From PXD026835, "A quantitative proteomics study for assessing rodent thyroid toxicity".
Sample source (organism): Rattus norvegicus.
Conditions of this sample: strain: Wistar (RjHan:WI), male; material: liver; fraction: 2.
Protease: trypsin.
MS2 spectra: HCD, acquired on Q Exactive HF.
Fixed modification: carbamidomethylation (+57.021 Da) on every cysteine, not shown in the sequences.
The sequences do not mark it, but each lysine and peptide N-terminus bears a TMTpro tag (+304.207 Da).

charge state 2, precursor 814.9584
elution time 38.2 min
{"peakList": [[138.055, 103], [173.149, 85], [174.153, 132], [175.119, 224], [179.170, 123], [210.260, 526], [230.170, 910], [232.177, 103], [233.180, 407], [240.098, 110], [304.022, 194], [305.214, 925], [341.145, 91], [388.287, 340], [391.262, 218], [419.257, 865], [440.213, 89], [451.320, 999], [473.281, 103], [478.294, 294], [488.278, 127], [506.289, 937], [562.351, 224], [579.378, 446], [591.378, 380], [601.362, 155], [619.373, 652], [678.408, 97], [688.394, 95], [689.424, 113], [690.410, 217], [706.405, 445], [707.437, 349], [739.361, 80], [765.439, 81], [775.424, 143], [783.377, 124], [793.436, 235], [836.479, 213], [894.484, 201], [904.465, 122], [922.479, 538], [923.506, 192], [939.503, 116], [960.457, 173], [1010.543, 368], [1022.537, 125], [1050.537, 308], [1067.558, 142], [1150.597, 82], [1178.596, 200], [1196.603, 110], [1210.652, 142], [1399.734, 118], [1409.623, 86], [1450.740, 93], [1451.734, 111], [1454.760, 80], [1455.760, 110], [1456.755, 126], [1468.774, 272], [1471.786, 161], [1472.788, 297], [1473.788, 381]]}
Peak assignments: 451.320 (y1 +K); 579.378 (y2 +Q); 707.437 (y3 +Q); 836.479 (y4 +E); 923.506 (y5 +S); 1010.543 (y6 +S); 1210.652 (y8 +SL); 419.257 (b1 +N); 506.289 (b2 +S); 619.373 (b3 +L); 706.405 (b4 +S); 793.436 (b5 +S); 922.479 (b6 +E); 1050.537 (b7 +Q); 1178.596 (b8 +Q); 562.351 (y2-NH3); 689.424 (y3-H2O); 690.410 (y3-NH3); 488.278 (b2-H2O); 601.362 (b3-H2O); 688.394 (b4-H2O); 775.424 (b5-H2O); 904.465 (b6-H2O); 391.262 (a1); 478.294 (a2); 591.378 (a3); 678.408 (a4); 765.439 (a5); 894.484 (a6); 1022.537 (a7); 1150.597 (a8); 305.214 (cleaved tag)
Rank 1: NSLSSEQQK
Reliability: confident, 99%
Elemental formula: C56[13C]14H119N15[15N]4O24
Monoisotopic mass: 1627.9026 Da
Precursor mass error: -0.2 ppm
Explained intensity: 63%
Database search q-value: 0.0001
Source protein: Lysophospholipid acyltransferase 5 (Lpcat3, Q5FVN0)
Residues: 167-175
Organism: Rattus norvegicus
Precursor neutral mass: 1627.902 Da
Residues whose order the peaks leave open: none